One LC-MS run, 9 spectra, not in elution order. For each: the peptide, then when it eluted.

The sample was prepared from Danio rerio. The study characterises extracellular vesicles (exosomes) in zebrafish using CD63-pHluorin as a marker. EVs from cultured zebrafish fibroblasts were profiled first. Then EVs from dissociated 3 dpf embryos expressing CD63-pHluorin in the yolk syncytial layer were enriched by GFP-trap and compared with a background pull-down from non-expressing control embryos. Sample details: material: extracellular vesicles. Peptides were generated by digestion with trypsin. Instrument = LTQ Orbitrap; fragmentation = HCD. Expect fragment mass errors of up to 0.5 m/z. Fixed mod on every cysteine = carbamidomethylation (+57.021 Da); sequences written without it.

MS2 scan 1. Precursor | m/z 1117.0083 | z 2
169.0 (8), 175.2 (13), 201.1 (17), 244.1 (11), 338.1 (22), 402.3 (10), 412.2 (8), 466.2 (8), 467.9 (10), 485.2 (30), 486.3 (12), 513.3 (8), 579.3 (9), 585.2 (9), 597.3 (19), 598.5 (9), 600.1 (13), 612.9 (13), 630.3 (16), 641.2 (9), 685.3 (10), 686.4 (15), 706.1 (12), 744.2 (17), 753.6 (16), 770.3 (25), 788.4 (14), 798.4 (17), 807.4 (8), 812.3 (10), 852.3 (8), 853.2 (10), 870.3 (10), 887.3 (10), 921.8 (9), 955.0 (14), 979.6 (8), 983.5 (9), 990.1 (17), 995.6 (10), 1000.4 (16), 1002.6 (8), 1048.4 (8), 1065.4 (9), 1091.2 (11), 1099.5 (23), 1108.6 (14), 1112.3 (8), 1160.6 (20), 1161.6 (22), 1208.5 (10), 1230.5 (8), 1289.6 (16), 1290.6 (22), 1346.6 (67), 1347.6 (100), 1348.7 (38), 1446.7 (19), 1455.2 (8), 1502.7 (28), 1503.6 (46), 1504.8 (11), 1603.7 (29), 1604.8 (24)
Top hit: VSAENETGVGECSDLSLFYR - firm
Peak identities:
mz,ion
175.2,y1+
338.1,y2+
485.2,y3+
685.3,y5+
798.4,y6+
1000.4,y8+
1160.6,y9+
1289.6,y10+
1346.6,y11+
1502.7,y13+
1603.7,y14+
630.3,b6+
788.4,b8+
887.3,b9+
983.5,y8-NH3+
169.0,b2-H2O+
770.3,b8-H2O+
870.3,b9-NH3+
486.3,y3+ M+1
1604.8,y14+ M+1
RT: 90.2 min

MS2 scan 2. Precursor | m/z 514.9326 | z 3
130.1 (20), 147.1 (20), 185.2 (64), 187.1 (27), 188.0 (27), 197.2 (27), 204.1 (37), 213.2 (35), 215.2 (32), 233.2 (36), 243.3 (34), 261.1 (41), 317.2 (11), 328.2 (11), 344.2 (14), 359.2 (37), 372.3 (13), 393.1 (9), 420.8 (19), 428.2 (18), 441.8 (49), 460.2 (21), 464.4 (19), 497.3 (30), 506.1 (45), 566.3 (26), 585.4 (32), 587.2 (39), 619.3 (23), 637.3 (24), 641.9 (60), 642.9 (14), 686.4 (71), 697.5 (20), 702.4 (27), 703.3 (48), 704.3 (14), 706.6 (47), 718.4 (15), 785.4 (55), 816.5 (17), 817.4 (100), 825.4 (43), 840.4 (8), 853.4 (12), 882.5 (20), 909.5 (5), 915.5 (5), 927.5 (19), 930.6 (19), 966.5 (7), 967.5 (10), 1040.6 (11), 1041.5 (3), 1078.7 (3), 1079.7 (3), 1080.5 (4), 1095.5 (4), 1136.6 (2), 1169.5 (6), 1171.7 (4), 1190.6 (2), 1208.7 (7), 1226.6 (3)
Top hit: MEIEISHSADLIGK - firm
Peak identities:
mz,ion
147.1,y1+
204.1,y2+
317.2,y3+
1040.6,y10+
1169.5,y11+
585.4,y11++
641.9,y12++
706.6,y13++
261.1,b2+
1226.6,b11+
130.1,y1-NH3+
187.1,y2-NH3+
697.5,y13-H2O++
1095.5,b10-H2O+
1208.7,b11-H2O+
233.2,a2+
420.8,b7++ or y8++
464.4,y9++ or b8++
703.3,b6+ or y7+
840.4,y8+ or b7+
927.5,y9+ or b8+
1041.5,y10+ M+1
RT: 72.1 min

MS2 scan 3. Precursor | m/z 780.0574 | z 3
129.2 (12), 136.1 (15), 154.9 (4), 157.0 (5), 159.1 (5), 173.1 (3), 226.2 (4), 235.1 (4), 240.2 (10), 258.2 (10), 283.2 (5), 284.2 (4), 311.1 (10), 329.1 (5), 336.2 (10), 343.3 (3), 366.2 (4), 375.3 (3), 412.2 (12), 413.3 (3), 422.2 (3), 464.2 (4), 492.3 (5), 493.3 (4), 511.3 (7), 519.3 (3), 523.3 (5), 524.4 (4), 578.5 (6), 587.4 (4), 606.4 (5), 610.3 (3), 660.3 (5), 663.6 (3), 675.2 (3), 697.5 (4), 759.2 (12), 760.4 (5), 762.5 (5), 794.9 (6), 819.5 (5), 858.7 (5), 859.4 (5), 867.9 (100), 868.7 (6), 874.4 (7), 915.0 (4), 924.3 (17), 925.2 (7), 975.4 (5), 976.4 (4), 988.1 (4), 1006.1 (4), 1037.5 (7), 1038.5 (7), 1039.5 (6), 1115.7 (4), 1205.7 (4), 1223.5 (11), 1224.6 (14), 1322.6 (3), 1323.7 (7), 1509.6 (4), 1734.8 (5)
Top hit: GVTAYLPGAGEVWYDVHTFQK - firm
Peak identities:
mz,ion
422.2,y3+
523.3,y4+
660.3,y5+
874.4,y7+
1037.5,y8+
519.3,y8++
1223.5,y9+
1322.6,y10+
867.9,y15++
924.3,y16++
157.0,b2+
258.2,b3+
329.1,b4+
492.3,b5+
915.0,y16-H2O++
240.2,b3-H2O+
311.1,b4-H2O+
587.4,b6-H2O+
464.2,a5+
759.2,y6+ or b8+
136.1,imm Y
159.1,imm W
RT: 107.1 min

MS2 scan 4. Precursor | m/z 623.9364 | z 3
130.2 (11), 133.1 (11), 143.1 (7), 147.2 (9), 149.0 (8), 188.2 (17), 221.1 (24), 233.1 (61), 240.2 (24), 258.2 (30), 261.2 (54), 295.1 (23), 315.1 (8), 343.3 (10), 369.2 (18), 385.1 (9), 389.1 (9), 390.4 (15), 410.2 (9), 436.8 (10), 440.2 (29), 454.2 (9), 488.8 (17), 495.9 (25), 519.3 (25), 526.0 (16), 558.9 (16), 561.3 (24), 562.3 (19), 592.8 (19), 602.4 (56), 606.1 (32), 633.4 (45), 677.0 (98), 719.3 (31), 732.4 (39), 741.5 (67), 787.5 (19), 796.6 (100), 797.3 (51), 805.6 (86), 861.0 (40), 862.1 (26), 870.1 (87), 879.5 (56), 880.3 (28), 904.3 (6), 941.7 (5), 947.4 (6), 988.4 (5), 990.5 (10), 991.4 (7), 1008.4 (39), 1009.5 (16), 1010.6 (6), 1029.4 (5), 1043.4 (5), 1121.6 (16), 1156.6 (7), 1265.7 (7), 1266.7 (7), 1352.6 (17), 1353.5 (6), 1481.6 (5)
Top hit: MEQESGSLECAEESRK - firm
Peak identities:
mz,ion
147.2,y1+
390.4,y3+
519.3,y4+
719.3,y6+
879.5,y7+
440.2,y7++
1008.4,y8+
1121.6,y9+
561.3,y9++
1265.7,y11+
633.4,y11++
1352.6,y12+
677.0,y12++
1481.6,y13+
741.5,y13++
805.6,y14++
870.1,y15++
261.2,b2+
389.1,b3+
130.2,y1-NH3+
861.0,y15-H2O++
233.1,a2+
495.9,y8-H2O++ or b9++
880.3,y7+ M+1
1009.5,y8+ M+1
1353.5,y12+ M+1
RT: 24.7 min

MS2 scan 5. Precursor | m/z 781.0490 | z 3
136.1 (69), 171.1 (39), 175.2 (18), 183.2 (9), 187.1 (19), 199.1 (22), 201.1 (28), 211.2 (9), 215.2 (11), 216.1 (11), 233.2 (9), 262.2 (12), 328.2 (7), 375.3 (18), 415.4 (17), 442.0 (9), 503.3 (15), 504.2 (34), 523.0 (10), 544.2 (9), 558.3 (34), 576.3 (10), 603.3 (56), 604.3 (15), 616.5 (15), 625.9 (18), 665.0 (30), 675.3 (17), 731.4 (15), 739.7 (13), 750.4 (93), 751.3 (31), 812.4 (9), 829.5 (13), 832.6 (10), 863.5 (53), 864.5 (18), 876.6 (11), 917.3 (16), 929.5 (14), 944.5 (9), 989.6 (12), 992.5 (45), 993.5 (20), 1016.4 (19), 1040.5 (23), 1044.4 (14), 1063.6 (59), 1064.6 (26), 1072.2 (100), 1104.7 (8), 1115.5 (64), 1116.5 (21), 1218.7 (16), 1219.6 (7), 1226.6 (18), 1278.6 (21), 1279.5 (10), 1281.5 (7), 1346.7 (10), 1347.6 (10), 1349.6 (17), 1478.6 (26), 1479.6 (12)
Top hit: VVSEDREDNAYAELFVETVR - firm
Peak identities:
mz,ion
175.2,y1+
375.3,y3+
504.2,y4+
603.3,y5+
750.4,y6+
863.5,y7+
992.5,y8+
1063.6,y9+
1226.6,y10+
1072.2,y18++
199.1,b2+
1044.4,b9+
523.0,b9++
1115.5,b10+
558.3,b10++
1278.6,b11+
1349.6,b12+
675.3,b12++
1478.6,b13+
171.1,a2+
1016.4,a9+
136.1,imm Y
604.3,y5+ M+1
751.3,y6+ M+1
864.5,y7+ M+1
993.5,y8+ M+1
1064.6,y9+ M+1
1116.5,b10+ M+1
1279.5,b11+ M+1
1479.6,b13+ M+1
RT: 94.7 min

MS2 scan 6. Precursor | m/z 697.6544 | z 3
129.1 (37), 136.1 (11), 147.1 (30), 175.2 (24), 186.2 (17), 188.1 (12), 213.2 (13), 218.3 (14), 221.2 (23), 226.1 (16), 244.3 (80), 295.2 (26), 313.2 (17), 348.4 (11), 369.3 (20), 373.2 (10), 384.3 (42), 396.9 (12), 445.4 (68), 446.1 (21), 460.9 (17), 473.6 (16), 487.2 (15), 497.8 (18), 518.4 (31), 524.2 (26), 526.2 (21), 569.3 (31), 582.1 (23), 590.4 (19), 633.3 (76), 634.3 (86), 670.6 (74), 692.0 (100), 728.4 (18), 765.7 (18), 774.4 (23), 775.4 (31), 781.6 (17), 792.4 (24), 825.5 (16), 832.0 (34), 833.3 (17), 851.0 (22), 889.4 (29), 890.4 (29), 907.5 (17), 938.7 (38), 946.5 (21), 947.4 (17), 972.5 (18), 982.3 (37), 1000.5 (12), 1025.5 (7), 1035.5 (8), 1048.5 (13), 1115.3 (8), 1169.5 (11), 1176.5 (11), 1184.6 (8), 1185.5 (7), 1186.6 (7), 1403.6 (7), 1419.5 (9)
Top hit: QSNVDKPDCTGPPM[+15.9949]SLSNK - firm
Peak identities:
mz,ion
147.1,y1+
792.4,y7+
396.9,y7++
889.4,y8+
445.4,y8++
946.5,y9+
473.6,y9++
524.2,y10++
1419.5,y13+
832.0,y15++
938.7,y17++
982.3,y18++
129.1,y1-H2O+
775.4,y7-NH3+
526.2,b5-H2O+
1184.6,b11-H2O+
188.1,a2+
348.4,y3+ or y6++
774.4,y14++ or y7-H2O+
692.0,parent-H2O+++
RT: 29.2 min

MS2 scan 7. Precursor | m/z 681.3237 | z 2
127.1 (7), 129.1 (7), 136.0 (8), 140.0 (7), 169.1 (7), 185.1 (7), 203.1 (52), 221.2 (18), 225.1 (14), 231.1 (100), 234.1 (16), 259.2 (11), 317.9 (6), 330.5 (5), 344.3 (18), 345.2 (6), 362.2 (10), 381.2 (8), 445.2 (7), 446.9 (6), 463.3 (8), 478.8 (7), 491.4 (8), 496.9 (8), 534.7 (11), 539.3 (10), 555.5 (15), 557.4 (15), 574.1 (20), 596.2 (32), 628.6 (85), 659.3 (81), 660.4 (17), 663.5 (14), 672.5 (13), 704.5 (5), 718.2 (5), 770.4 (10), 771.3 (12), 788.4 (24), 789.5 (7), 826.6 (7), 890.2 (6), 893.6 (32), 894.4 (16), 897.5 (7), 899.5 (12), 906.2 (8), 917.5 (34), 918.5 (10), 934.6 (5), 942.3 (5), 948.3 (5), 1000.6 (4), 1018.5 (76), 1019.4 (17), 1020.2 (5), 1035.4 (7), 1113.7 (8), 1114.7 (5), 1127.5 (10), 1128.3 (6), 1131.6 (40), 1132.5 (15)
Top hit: TELTEEPAEQSK - firm
Peak identities:
mz,ion
234.1,y2+
362.2,y3+
491.4,y4+
659.3,y6+
788.4,y7+
917.5,y8+
1018.5,y9+
1131.6,y10+
231.1,b2+
344.3,b3+
445.2,b4+
129.1,y1-H2O+
770.4,y7-H2O+
771.3,y7-NH3+
1113.7,y10-H2O+
557.4,y10-H2O++
203.1,a2+
672.5,parent-H2O++
660.4,y6+ M+1
789.5,y7+ M+1
918.5,y8+ M+1
1019.4,y9+ M+1
1114.7,y10-H2O+ M+1
1132.5,y10+ M+1
RT: 24.6 min

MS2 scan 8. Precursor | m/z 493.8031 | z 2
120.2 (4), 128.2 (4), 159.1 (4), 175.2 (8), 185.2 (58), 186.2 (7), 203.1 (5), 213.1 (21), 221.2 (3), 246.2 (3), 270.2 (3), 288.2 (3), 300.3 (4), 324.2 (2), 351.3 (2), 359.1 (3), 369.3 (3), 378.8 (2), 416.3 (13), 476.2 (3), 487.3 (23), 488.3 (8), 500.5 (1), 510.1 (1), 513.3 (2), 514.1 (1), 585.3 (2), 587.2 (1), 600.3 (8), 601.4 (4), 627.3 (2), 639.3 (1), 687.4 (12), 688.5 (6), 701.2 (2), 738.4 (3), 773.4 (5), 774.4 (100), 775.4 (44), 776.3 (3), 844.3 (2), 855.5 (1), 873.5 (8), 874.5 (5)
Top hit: IVSSIQALR - firm
Peak identities:
mz,ion
175.2,y1+
288.2,y2+
359.1,y3+
487.3,y4+
687.4,y6+
774.4,y7+
873.5,y8+
213.1,b2+
300.3,b3+
270.2,y2-H2O+
855.5,y8-H2O+
369.3,b4-H2O+
185.2,a2+
488.3,y4+ M+1
688.5,y6+ M+1
775.4,y7+ M+1
874.5,y8+ M+1
RT: 66.4 min

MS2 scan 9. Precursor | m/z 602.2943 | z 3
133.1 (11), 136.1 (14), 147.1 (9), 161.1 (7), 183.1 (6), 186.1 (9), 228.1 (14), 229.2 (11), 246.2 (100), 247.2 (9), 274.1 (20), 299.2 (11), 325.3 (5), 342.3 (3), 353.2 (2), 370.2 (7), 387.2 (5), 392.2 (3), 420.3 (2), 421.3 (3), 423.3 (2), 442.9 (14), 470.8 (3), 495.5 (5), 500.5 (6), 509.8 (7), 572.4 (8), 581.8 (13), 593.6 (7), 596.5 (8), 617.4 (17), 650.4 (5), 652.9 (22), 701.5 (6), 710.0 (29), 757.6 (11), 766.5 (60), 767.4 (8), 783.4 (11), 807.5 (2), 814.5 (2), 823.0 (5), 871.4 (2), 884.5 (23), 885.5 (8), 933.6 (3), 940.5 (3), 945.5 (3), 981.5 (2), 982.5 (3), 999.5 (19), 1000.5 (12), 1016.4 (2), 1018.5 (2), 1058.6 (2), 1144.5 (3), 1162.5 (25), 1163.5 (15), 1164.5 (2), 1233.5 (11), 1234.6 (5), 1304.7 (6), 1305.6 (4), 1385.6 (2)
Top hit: CILNAAYDTGFRFEK - firm
Peak identities:
mz,ion
147.1,y1+
423.3,y3+
783.4,y6+
392.2,y6++
884.5,y7+
442.9,y7++
999.5,y8+
500.5,y8++
1162.5,y9+
581.8,y9++
1233.5,y10+
617.4,y10++
1304.7,y11+
652.9,y11++
710.0,y12++
766.5,y13++
823.0,y14++
274.1,b2+
387.2,b3+
572.4,b5+
981.5,y8-H2O+
1144.5,y9-H2O+
757.6,y13-H2O++
133.1,a1+
246.2,a2+
136.1,imm Y
885.5,y7+ M+1
1000.5,y8+ M+1
1163.5,y9+ M+1
1234.6,y10+ M+1
1305.6,y11+ M+1
RT: 84.5 min